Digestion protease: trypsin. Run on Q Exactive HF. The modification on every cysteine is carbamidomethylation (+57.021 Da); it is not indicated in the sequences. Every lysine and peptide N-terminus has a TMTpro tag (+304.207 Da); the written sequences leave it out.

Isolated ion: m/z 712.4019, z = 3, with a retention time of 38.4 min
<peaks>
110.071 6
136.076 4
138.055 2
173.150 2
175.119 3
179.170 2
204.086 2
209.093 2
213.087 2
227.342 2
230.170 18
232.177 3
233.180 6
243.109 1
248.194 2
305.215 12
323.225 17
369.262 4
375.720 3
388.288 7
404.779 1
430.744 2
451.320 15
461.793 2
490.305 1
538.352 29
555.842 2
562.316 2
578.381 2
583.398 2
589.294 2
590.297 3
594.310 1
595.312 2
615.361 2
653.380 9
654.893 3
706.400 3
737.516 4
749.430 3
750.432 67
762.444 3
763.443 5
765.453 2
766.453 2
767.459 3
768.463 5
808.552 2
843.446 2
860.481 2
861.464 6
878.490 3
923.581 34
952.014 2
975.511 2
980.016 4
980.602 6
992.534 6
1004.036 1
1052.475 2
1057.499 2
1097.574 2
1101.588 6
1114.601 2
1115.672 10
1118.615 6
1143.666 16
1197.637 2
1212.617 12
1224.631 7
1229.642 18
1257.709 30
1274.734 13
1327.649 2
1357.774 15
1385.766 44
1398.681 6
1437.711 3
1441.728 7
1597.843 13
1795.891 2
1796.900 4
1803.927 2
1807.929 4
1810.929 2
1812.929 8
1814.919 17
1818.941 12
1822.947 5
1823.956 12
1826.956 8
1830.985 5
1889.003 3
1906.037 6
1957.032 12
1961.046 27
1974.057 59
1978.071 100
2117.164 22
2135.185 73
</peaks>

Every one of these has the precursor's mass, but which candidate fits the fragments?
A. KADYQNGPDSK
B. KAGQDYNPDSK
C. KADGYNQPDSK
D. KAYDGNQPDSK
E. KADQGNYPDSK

C

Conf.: 99%
Identified fragments:
- 2135.185: prec
- 750.432: y4
- 1385.766: b7
- 923.581: b3
- 1257.709: b6
- 538.352: y2
- 1143.666: b5
- 1357.774: a7
- 451.320: y1
- 1597.843: b9
- 305.215: intact tag
- 1212.617: y8
- 1115.672: a5
- 653.380: y3
- 980.602: b4
- 1398.681: y10
- 992.534: y6
- 861.464: y5-NH3
- 737.516: b1
- 136.076: immonium Y
- 369.262: b1²⁺
- 706.400: prec-H2O³⁺
- 878.490: y5
- 375.720: y4²⁺
- 430.744: y5-H2O²⁺
- 860.481: y5-H2O
- 808.552: b2
- 1327.649: y9
- 975.511: y6-NH3
- 404.779: b2²⁺